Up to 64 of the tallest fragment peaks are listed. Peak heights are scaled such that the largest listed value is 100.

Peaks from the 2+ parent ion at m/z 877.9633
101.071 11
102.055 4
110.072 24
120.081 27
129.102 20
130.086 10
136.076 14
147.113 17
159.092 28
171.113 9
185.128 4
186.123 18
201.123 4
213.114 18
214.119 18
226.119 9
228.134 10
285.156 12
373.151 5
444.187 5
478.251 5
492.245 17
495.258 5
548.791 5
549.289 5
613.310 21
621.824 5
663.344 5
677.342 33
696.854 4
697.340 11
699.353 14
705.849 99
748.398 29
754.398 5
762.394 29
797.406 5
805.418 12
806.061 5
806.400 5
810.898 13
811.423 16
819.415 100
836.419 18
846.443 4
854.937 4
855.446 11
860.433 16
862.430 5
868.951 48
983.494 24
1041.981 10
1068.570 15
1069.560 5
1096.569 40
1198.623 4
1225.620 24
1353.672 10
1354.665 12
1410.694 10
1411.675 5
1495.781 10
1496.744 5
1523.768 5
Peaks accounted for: {"b3": 373.151, "b4": 444.187, "b6": 699.353, "b7": 836.419, "b8": 983.494, "b8^2": 492.245, "b9": 1096.569, "b9^2": 548.791, "b10": 1225.620, "b10^2": 613.310, "b11": 1353.672, "b11^2": 677.342, "b12": 1410.694, "b12^2": 705.849, "b13": 1523.768, "b13^2": 762.394, "b14^2": 819.415, "y2-18": 214.119, "y14-18^2": 811.423, "b12-18^2": 696.854, "b12-17^2": 697.340, "b14-17^2": 810.898, "a9": 1068.570, "a13": 1495.781, "precursor-18^2": 868.951, "AV internal": 171.113, "IN internal": 228.134, "GIN internal": 285.156, "imm Q": 101.071, "imm E": 102.055, "imm H": 110.072, "imm F": 120.081, "imm W": 159.092, "b9^2 13C": 549.289, "b11 13C": 1354.665}
Hits:
  DAWAVRHFIEQGINV, probability 90%
Elemental formula: C80H119N23O22
Calculated monoisotopic mass: 1753.8900 Da
Precursor error: +12.6 ppm
Intensity explained: 74%
Bond coverage: 11 of 14
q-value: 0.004
Source protein: Aspartate aminotransferase, mitochondrial (Got2, P05202)
Species: Mus musculus
Neutral mass: 1753.912 Da

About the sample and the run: The biological material was derived from Mus musculus. Conditions of this sample: strain: C57BL/10J; extract: SDS lysate, MED FASP LysC and trypsin digest. Protease used: trypsin. Spectra were recorded on Q Exactive HF using HCD fragmentation.